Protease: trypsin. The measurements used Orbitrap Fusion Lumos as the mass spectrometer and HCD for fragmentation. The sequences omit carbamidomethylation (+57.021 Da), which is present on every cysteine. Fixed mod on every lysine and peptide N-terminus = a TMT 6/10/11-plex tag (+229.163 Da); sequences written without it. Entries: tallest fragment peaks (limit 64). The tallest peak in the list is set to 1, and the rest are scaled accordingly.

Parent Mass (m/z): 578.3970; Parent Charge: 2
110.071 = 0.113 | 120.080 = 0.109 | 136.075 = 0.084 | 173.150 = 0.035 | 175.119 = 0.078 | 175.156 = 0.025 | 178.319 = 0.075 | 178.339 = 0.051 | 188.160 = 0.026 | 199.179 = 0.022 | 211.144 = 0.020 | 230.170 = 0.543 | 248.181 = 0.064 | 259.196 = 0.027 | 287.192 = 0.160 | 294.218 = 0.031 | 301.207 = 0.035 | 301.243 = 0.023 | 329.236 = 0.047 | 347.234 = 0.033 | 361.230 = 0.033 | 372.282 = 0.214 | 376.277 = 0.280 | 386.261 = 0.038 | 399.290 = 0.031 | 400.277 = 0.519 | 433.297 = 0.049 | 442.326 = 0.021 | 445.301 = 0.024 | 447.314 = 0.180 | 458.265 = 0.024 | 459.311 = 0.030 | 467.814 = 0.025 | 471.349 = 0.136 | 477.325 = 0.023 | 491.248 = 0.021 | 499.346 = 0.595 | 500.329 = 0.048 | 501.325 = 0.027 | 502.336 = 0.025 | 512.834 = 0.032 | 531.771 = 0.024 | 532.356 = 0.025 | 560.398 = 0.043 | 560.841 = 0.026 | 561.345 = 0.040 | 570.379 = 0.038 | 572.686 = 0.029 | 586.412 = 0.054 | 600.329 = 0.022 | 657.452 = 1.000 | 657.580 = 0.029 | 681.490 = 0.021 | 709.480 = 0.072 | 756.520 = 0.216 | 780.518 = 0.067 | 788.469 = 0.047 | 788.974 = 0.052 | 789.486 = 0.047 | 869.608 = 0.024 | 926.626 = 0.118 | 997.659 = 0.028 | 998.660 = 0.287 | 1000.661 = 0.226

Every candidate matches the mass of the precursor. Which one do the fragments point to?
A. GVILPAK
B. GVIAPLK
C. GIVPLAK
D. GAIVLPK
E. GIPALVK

C fits best.

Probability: 0.99
Matched peaks: y4 = 657.45 | b3 = 499.35 | tag ion = 230.17 | b2 = 400.28 | y1 = 376.28 | y5 = 756.52 | a2 = 372.28 | y2 = 447.31 | b1 = 287.19 | a3 = 471.35 | b5 = 709.48 | b6 = 780.52 | y3 = 560.40 | a1 = 259.20 | y6 = 869.61 | a5 = 681.49 | PL internal = 211.14